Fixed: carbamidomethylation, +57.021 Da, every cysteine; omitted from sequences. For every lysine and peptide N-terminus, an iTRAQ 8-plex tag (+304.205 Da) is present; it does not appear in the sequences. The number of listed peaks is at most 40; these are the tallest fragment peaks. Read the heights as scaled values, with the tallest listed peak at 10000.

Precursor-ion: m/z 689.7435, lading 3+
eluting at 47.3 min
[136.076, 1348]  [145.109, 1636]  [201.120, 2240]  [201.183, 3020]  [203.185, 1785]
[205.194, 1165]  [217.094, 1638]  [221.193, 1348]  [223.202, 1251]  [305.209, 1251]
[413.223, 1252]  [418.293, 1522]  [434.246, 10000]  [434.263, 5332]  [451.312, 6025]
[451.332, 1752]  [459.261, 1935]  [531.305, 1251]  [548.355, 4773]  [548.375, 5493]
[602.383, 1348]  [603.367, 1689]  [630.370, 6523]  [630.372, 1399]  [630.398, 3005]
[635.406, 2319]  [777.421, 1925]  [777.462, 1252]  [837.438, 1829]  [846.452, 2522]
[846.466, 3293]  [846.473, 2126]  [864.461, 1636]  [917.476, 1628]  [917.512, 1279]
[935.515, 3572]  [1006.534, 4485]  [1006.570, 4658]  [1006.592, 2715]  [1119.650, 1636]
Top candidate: EPVFSAALLSLSPK (99%)
Theoretical neutral mass: 2066.2237 Da
Share of listed intensity explained: 37%
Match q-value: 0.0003
Organism: Felis catus
Observed mass: 2066.209 Da
Stretches of unproven order: F4-S5, L9-L11
Interpreted peaks:
451.312,y(1)
548.375,y(2)
635.406,y(3)
602.383,y(9)++
434.263,b(1)
531.305,b(2)
630.372,b(3)
864.461,b(5)
935.515,b(6)
1006.534,b(7)
1119.650,b(8)
846.466,b(5)-H2O
917.512,b(6)-H2O

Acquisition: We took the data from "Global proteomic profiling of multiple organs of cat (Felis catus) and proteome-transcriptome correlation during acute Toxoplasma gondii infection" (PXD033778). Sample organism: Felis catus. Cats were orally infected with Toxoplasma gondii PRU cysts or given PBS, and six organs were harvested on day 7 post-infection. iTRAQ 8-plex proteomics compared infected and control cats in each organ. Experimental condition: time: 7 days post-infection. Digestion of the proteins employed trypsin. The instrument in this experiment was TripleTOF 5600.